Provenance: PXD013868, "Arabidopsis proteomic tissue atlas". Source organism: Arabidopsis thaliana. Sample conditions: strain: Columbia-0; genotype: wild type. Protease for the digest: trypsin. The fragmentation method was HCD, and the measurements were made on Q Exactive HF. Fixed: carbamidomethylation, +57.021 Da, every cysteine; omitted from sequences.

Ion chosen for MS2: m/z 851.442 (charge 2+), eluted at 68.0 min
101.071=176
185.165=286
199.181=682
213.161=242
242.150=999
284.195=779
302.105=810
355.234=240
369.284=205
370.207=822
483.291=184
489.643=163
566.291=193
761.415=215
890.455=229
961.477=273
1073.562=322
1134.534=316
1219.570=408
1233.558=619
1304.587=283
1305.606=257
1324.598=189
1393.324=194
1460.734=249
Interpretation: LQQIEEAETATLEAR (0.90)
Chemical formula: C71H120N20O28 | Calculated mass: 1700.8581 Da | Bonds covered: 6 of 14 | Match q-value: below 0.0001 | Neutral mass: 1700.869 Da
Peak identities: {"y7": 761.415, "y8": 890.455, "y9": 961.477, "y11": 1219.570, "y13": 1460.734, "b2": 242.150, "b3": 370.207, "b4": 483.291, "immonium Q": 101.071}